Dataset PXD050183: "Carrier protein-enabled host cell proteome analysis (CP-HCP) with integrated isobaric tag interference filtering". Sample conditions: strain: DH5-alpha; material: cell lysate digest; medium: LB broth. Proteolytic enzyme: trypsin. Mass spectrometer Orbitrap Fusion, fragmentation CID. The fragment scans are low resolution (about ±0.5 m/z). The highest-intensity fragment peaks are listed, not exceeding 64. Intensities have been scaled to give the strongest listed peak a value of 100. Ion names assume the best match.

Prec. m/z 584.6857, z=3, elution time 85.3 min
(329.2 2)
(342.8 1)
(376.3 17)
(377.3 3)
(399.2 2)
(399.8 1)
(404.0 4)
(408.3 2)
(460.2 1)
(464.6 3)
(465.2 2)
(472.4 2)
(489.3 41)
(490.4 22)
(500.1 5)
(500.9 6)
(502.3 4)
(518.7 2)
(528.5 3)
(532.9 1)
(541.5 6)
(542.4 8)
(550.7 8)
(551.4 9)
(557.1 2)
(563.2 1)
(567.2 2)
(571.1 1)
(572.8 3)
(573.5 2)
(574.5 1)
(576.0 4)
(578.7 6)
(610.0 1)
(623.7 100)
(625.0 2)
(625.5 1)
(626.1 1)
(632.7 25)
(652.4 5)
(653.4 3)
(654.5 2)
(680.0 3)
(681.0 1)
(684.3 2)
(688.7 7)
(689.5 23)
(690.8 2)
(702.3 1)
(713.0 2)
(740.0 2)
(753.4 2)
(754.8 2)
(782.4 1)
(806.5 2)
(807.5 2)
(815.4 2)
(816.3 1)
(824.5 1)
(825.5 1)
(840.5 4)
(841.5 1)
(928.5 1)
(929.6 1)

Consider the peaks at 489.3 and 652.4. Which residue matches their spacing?
The residue matching the gap of 163.1 is tyrosine (Y), residue mass 163.1.

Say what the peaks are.
376.3 → y1
489.3 → y2
652.4 → y3
753.4 → y4
408.3 → b6²⁺
550.7 → b9²⁺
632.7 → b10²⁺
806.5 → y5-H2O
623.7 → b10-H2O²⁺

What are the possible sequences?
{"(+229.16)-DAAQSLLATYIK(+229.16)": "99%"}

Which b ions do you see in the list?
b6, b9 and b10.